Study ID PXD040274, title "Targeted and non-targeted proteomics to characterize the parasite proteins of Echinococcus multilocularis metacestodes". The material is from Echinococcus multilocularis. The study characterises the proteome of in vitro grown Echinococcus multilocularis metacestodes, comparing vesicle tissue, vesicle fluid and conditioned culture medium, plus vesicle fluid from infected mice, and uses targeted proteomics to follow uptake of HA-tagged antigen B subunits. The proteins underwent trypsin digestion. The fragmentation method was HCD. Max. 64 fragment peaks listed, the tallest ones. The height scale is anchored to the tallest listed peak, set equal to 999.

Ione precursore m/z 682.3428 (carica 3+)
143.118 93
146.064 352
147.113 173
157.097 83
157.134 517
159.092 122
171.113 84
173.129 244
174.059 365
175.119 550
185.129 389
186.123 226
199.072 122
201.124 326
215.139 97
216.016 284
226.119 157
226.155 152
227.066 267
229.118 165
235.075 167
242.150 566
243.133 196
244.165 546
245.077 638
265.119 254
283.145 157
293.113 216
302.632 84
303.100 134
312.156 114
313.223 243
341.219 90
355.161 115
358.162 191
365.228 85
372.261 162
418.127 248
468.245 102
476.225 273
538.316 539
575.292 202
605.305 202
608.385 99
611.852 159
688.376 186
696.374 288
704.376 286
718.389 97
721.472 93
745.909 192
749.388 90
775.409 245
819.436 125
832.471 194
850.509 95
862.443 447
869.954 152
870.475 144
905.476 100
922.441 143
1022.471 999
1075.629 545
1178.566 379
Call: [Acetyl]-MEDIEYFPQELHVKPK
Est. probability: 0.99
Modified residues: acetylation on the N-terminus | Formula: C94H141N21O28S | Calculated monoisotopic mass: 2043.9976 Da | Error: +4.4 ppm | Intensity explained: 31% | Backbone bonds with an ion: 11 of 15 | Source protein: Trafficking protein particle complex subunit 11 (EmuJ_000253700, A0A087W286) | Organism: Echinococcus multilocularis
Ions assigned:
ion	m/z
a1	146.064
y1	147.113
b1	174.059
y2-H2O	226.155
y2	244.165
b2	303.100
int(PQE)	355.161
int(EDI)	358.162
int(HVK)	365.228
y3	372.261
b3	418.127
int(PQEL)	468.245
y9(2+)	538.316
int(PQELH)	605.305
y5	608.385
y10(2+)	611.852
int(PQELHV)	704.376
y6	721.472
y12-NH3(2+)	749.388
y7	850.509
y9	1075.629
Likely also present: ALGVC[Carbamidomethyl]SSLVWDR (2+), giving y1 175.119, b2 185.129, b3 242.150, b4 341.219, y3 476.225, y4 575.292, y5 688.376, y6 775.409, y7 862.443, y8 1022.471, y10 1178.566